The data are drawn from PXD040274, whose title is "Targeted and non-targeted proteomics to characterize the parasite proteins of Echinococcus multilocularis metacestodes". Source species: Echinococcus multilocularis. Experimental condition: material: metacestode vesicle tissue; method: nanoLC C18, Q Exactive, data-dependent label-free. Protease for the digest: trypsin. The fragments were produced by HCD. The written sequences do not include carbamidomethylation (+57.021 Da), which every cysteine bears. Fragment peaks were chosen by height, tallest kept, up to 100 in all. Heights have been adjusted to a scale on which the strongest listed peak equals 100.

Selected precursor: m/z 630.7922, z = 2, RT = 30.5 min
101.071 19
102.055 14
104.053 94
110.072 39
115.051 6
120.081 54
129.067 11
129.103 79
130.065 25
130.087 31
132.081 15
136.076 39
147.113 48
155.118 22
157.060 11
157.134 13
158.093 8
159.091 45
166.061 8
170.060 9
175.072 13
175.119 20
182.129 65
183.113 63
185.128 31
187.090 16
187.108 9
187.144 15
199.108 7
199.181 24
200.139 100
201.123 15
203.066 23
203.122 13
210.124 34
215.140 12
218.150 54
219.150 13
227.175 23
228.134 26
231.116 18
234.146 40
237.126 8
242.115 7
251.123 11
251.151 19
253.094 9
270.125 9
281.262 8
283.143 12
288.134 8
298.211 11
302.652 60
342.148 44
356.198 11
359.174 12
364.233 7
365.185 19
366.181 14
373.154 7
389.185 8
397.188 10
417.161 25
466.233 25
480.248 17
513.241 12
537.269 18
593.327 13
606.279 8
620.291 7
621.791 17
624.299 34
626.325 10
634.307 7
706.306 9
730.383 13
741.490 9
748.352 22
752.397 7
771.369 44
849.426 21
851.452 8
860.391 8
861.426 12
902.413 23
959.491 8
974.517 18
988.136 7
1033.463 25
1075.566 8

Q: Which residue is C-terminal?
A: K, that is, lysine.

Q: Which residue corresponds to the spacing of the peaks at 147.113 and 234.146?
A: The difference is 87.033, which corresponds to serine (S), residue mass 87.032.

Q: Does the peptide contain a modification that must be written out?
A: No, none.

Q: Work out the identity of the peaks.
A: 147.11 = y1 +K, 234.15 = y2 +S, 365.19 = y3 +M, 466.23 = y4 +T, 537.27 = y5 +A, 624.30 = y6 +S, 771.37 = y7 +F, 902.41 = y8 +M, 228.13 = b2 +QV, 359.17 = b3 +M, 129.10 = y1-H2O, 130.09 = y1-NH3, 210.12 = b2-H2O, 342.15 = b3-NH3, 706.31 = b6-H2O, 101.07 = a1, 200.14 = a2, 621.79 = precursor-H2O^2, 104.05 = M immonium, 120.08 = F immonium

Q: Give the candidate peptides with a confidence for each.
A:
* QVMMFSATMSK	99%
Probably mixed in: WTLLNDETAAK, charge 2, m/z 631.32; its peaks: 218.15 = y2, 288.13 = b2, 634.31 = y6, 748.35 = y7, 861.43 = y8, 974.52 = y9, 1075.57 = y10